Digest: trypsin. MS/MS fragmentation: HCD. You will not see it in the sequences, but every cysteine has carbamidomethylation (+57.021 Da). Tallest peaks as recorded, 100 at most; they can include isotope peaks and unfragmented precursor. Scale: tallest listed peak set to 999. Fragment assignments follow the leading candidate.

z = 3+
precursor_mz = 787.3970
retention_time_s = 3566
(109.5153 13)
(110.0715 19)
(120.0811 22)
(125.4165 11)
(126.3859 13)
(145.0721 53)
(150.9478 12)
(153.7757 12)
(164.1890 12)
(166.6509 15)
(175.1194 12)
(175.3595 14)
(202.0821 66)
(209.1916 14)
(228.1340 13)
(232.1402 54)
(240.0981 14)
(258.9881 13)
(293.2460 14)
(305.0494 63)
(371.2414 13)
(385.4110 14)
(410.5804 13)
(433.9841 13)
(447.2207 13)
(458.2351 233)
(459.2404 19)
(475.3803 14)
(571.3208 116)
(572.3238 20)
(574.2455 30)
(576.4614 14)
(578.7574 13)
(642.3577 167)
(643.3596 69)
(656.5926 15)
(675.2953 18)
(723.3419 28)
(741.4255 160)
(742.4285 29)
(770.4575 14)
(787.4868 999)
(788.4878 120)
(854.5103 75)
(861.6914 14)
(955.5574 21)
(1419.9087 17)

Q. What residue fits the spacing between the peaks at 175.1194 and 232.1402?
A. Gap: 57.0208 | Match: glycine (G) | Residue mass: 57.0215

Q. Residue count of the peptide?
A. Length: 23 residues.

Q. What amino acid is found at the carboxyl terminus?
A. R = arginine.

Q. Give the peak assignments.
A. [(175.12, "y1"), (202.08, "b2"), (228.13, "LN internal"), (232.14, "y2"), (458.24, "y4"), (459.24, "y4 isotope"), (571.32, "y5"), (572.32, "y5 isotope"), (574.25, "b6"), (642.36, "y6"), (643.36, "y6 isotope"), (675.30, "b7"), (741.43, "y7"), (742.43, "y7 isotope"), (854.51, "y8"), (955.56, "y9")]

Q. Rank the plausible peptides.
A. NSSDGLTSLNQSNSTLVALPEGR
Reliability: 0.99

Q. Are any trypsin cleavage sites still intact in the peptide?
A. Missed sites: 0.

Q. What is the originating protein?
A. Zinc finger protein 507 (ZNF507, Q8TCN5), residues 549 to 571.

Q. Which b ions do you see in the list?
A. b2, b6 and b7.